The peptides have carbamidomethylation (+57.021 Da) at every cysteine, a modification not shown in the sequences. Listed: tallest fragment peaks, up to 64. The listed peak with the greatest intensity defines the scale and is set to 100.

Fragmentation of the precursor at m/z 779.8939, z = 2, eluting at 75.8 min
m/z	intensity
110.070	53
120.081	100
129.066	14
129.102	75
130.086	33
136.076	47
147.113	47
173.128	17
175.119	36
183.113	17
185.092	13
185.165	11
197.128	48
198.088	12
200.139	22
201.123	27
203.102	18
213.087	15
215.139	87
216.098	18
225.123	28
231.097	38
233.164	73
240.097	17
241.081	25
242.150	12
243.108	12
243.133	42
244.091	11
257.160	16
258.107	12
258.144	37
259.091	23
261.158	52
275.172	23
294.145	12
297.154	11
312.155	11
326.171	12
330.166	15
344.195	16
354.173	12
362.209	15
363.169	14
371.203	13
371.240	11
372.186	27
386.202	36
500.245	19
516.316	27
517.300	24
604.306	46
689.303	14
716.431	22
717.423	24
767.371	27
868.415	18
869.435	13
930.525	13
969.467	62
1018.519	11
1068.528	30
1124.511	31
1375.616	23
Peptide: FLTEVTTYSQQNK - 75%; else FLTEVTTYSQNQK - 25%
These differ by one swap of neighbours.
Precursor neutral mass: 1557.773 Da
Assigned peaks for the first candidate:
| m/z | ion |
|---|---|
| 120.08 | immonium F |
| 129.10 | y1-H2O |
| 130.09 | y1-NH3 |
| 136.08 | immonium Y |
| 147.11 | y1 |
| 233.16 | a2 |
| 261.16 | b2 |
| 312.16 | TEV-H2O internal |
| 330.17 | TEV internal |
| 344.20 | b3-H2O |
| 362.21 | b3 |
| 371.20 | y3-H2O |
| 372.19 | y3-NH3 |
| 500.25 | y4-NH3 |
| 604.31 | y5 |
| 767.37 | y6 |
| 868.42 | y7 |
| 969.47 | y8 |
| 1068.53 | y9 |

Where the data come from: The sample is from Schistosoma mansoni. Sample details: material: male posterior third (back end); time: adult, 45 days after mouse infection; sex: male. Proteins were subjected to digestion with trypsin.